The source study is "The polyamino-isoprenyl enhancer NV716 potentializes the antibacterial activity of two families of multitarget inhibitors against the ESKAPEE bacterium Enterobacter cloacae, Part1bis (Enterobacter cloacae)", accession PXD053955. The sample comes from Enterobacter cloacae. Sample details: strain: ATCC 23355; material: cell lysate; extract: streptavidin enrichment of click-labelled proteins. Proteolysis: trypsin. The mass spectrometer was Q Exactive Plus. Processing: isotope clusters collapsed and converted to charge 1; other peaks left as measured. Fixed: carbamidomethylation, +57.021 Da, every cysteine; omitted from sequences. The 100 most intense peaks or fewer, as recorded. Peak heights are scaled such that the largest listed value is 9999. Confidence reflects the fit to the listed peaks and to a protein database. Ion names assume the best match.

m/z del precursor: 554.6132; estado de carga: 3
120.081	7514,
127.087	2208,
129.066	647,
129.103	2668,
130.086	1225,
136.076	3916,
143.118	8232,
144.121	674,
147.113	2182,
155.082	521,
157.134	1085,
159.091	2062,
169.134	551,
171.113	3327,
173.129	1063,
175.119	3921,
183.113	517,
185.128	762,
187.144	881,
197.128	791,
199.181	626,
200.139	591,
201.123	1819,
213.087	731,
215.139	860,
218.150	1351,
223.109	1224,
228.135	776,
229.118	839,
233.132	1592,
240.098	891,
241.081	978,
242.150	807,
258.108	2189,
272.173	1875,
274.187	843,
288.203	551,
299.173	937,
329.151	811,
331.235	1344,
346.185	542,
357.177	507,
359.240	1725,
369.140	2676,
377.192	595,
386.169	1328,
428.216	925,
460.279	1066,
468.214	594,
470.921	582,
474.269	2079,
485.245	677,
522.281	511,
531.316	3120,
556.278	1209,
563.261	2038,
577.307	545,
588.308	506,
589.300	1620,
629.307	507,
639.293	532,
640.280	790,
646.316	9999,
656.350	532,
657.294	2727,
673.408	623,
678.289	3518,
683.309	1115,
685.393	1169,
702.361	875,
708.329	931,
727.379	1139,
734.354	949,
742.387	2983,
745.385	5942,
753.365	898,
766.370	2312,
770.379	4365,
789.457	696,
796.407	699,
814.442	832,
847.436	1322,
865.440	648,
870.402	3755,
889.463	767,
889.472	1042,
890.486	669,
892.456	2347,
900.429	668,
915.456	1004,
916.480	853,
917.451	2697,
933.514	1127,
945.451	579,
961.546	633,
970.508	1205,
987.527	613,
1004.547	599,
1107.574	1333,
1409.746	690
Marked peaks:
175.119,y1
288.203,y2
359.240,y3
474.269,y4
589.300,y5
646.316,y6
745.385,y7
892.456,y8
258.108,b2
657.294,b5
329.151,b5²⁺
770.379,b6
917.451,b7
727.379,y7-H2O
987.527,y9-H2O
240.098,b2-H2O
241.081,b2-NH3
639.293,b5-H2O
900.429,b7-NH3
742.387,a6
357.177,internal-DQL
120.081,F immonium
Interpretation: QERDQLFVGDDAIR
Probability correct: 0.99
Error: +0.5 ppm; Cleavages seen: 10 of 13; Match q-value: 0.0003; Source protein: D-erythrose-4-phosphate dehydrogenase (epd, A0A2T4XXQ6); Protein positions: 63-76; Protein's organism: Enterobacter cloacae; Measured neutral mass: 1660.818 Da; Order taken from the database: Q1-E2, R3-Q5